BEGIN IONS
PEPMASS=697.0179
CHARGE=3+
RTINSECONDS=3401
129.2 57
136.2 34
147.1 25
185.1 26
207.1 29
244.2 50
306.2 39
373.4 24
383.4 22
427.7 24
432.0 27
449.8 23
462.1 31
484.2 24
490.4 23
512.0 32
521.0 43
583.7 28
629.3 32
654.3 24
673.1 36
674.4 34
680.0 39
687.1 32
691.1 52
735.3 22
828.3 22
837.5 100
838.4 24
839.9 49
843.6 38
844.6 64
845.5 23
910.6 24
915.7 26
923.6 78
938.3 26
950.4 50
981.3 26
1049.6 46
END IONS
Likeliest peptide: EK(carb)TEWHSVVIYNDNLAK
Match confidence: 0.60
Competing matches: (carb)-EKTEWHSVVIYNDNLAK, probability 0.15
Observed mass: 2088.032 Da
Fragment matches, taking the likeliest candidate: 129.2 is y1-H2O | 136.2 is imm Y | 147.1 is y1 | 427.7 is b6++ | 512.0 is b8-H2O++ | 521.0 is b8++ | 654.3 is y16+++ | 674.4 is y6 | 687.1 is y12++ | 691.1 is precursor-H2O+++ | 837.5 is y7 | 838.4 is y7 isotope | 844.6 is y14++ | 950.4 is y8 | 1049.6 is y9

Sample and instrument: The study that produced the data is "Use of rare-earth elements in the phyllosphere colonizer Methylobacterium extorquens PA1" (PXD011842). Sample species: Methylorubrum extorquens PA1. Recorded for this sample: strain: PA1; material: bacterial cells. Digested with trypsin. Instrument: Orbitrap Fusion, HCD. Low-resolution MS/MS; allow 0.5 m/z on fragment masses.